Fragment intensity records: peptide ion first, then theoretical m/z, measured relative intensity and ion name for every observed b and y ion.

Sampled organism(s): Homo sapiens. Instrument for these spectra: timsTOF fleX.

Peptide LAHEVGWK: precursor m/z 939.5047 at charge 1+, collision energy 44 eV
322.187 / 0.385 = b3
333.192 / 0.508 = y2
451.230 / 1.000 = b4
489.282 / 0.446 = y4
550.298 / 0.485 = b5
607.320 / 0.654 = b6
755.383 / 0.377 = y6
793.399 / 0.408 = b7

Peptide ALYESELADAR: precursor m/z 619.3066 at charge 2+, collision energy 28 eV
246.156 / 0.478 = y2
348.192 / 0.191 = b3
361.183 / 0.369 = y3
432.220 / 0.599 = y4
477.234 / 0.465 = b4
545.304 / 0.350 = y5
674.347 / 0.350 = y6
693.309 / 0.503 = b6
761.379 / 1.000 = y7
806.393 / 0.261 = b7
877.430 / 0.408 = b8
890.421 / 0.796 = y8
1053.485 / 0.917 = y9

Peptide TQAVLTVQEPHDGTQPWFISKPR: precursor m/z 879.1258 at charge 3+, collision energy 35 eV
230.114 / 0.388 = b2
301.151 / 0.548 = b3
400.219 / 0.484 = b4
513.303 / 0.490 = b5
515.795 / 0.401 = y8++
658.859 / 0.478 = y11++
688.844 / 0.146 = b13++
784.902 / 0.268 = y13++
803.397 / 0.070 = b15++
897.950 / 0.458 = y15++
961.979 / 0.376 = y16++
1011.513 / 0.376 = y17++
1030.583 / 0.242 = y8
1062.037 / 0.898 = y18++
1118.555 / 0.401 = b20++
1118.579 / 0.382 = y19++
1168.113 / 1.000 = y20++
1203.632 / 0.503 = y21++
1204.632 / 0.287 = b11
1316.711 / 0.115 = y11
1376.680 / 0.134 = b13
1477.728 / 0.236 = b14

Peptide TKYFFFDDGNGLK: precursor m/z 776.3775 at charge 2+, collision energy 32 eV
230.150 / 0.602 = b2
540.282 / 0.693 = b4
687.350 / 0.920 = b5
718.337 / 0.625 = y7
865.405 / 0.352 = y8
1012.473 / 0.591 = y9
1159.542 / 1.000 = y10